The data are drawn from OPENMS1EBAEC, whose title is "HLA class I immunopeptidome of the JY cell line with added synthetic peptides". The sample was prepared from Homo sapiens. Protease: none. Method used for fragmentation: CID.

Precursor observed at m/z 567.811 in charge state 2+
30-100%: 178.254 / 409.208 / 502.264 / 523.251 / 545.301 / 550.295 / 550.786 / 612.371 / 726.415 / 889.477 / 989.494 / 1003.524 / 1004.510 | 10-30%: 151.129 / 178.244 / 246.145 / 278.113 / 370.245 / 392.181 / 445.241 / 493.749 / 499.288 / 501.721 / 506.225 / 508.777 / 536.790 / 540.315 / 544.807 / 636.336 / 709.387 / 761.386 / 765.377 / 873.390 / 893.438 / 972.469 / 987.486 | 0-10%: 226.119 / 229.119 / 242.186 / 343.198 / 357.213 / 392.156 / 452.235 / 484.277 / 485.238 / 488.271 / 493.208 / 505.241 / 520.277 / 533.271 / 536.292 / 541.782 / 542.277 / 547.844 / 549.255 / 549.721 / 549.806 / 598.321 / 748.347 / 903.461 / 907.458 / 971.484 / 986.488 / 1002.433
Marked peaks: 229.12 -> y2-NH3, 242.19 -> b2, 246.15 -> y2, 278.11 -> NY internal, 370.25 -> b3, 392.16 -> NYN internal, 392.18 -> y3-NH3, 409.21 -> y3, 445.24 -> b7 2+, 484.28 -> LQEL internal, 485.24 -> QELN internal, 493.75 -> b8-NH3 2+, 499.29 -> b4, 502.26 -> b8 2+, 505.24 -> y4-H2O, 506.23 -> y4-NH3, 523.25 -> y4, 612.37 -> b5, 636.34 -> y5, 709.39 -> b6-NH3, 726.42 -> b6, 748.35 -> y6-NH3, 765.38 -> y6, 889.48 -> b7, 893.44 -> y7, 986.49 -> b8-NH3, 989.49 -> y8-NH3, 1003.52 -> b8
ID: KLQELNYNL (prob. 99%)
Share of listed intensity explained: 59% | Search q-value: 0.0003 | From protein: Signal transducer and activator of transcription 1-alpha/beta (STAT1, P42224) | Neutral mass: 1133.607 Da | Stretches of unproven order: K1-L2